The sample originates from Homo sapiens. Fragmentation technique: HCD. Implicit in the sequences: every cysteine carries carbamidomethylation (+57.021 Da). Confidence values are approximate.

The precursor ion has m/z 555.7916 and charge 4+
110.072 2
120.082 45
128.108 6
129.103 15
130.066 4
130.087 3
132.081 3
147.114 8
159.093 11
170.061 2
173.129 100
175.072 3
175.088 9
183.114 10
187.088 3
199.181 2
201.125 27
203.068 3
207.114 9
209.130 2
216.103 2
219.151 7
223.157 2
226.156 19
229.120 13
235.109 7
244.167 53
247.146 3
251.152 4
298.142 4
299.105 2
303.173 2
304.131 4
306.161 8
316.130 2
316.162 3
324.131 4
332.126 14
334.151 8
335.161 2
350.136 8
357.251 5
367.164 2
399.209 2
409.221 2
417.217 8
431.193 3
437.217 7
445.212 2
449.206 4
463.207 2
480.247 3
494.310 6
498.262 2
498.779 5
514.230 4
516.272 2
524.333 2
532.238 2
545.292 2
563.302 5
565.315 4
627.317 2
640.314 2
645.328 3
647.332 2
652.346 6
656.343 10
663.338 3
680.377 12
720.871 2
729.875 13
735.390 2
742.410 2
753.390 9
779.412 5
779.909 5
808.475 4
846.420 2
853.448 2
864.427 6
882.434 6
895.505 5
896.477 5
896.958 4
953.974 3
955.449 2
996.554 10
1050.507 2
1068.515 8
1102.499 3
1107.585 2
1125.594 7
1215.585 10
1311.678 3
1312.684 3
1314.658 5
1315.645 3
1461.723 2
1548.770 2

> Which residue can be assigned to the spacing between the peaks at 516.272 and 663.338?
The observed gap, 147.066, agrees with the residue mass of phenylalanine (F), 147.068.

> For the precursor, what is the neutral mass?
2219.137 Da, which is the difference m/z − 1.00728 multiplied by 4.

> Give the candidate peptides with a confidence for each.
SLIDSFVFWETSKGEHLPK (99%)

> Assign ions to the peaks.
110.07 immonium H; 120.08 immonium F; 129.10 y1-H2O; 130.09 y1-NH3; 147.11 y1; 159.09 immonium W; 173.13 a2; 175.07 internal DS-CO; 183.11 b2-H2O; 201.13 b2; 203.07 internal DS; 207.11 internal SF-CO; 219.15 internal FV-CO; 223.16 internal HL-CO; 226.16 y2-H2O; 229.12 internal ID; 235.11 internal SF; 244.17 y2; 247.15 internal FV; 251.15 internal HL; 303.17 y5-H2O^2; 316.13 internal WE; 324.13 internal GEH; 332.13 internal DSF-H2O; 350.14 internal DSF; 357.25 y3; 437.22 internal GEHL; 449.21 internal DSFV; 494.31 y4; 498.26 b5-H2O; 498.78 y9^2; 516.27 b5; 563.30 y10^2; 645.33 b6-H2O; 647.33 y11-H2O^2; 656.34 y11^2; 663.34 b6; 680.38 y6; 720.87 y12-H2O^2; 729.88 y12^2; 779.41 y13^2; 779.91 y13^2 13C; 808.48 y7; 895.51 y8; 953.97 y16^2; 996.55 y9; 1107.59 y10-H2O; 1125.59 y10; 1311.68 y11; 1312.68 y11 13C